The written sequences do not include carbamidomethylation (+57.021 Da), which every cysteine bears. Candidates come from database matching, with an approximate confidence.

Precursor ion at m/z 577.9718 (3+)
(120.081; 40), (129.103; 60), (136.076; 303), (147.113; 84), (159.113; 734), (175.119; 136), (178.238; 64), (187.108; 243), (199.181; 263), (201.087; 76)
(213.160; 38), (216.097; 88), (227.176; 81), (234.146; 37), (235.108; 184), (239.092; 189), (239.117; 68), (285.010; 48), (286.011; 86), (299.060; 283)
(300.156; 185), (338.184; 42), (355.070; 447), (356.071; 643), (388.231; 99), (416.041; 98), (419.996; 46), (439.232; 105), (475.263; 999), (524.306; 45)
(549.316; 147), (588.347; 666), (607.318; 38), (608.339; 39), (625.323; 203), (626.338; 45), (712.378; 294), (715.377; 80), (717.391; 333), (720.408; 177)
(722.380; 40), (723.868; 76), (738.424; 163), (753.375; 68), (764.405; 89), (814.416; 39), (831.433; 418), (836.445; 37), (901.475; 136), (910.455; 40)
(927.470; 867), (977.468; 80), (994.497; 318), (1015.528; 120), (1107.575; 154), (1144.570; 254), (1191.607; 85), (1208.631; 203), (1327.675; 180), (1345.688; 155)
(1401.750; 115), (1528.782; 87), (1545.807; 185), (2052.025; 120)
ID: SVVTHTIYNELSNVR
Reliability: very strong, 99%
Modifications: none | Formula: C75H122N22O25 | Calculated mass: 1730.8951 Da | Matched intensity: 53% | Bonds covered: 12 of 14 | Precursor neutral mass: 1730.894 Da
Interpreted peaks:
136.076: Y immonium
159.113: a(2)
175.119: y(1)
187.108: b(2)
338.184: int. VTH
388.231: y(3)
439.232: int. VTHT
475.263: y(4)
588.347: y(5)
607.318: b(6)-H2O
717.391: y(6)
720.408: b(7)-H2O
723.868: y(12)^2
764.405: y(13)-H2O^2
831.433: y(7)
901.475: b(8)
977.468: y(8)-NH3
994.497: y(8)
1015.528: b(9)
1107.575: y(9)
1144.570: b(10)
1191.607: y(10)-NH3
1208.631: y(10)
1345.688: y(11)
1528.782: y(13)-NH3
1545.807: y(13)

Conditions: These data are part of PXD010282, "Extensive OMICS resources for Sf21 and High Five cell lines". Species in the dataset: Spodoptera frugiperda and Trichoplusia ni. The protease used was trypsin. Multiply charged fragments may be listed at their singly charged m/z, since the data were charge-deconvoluted.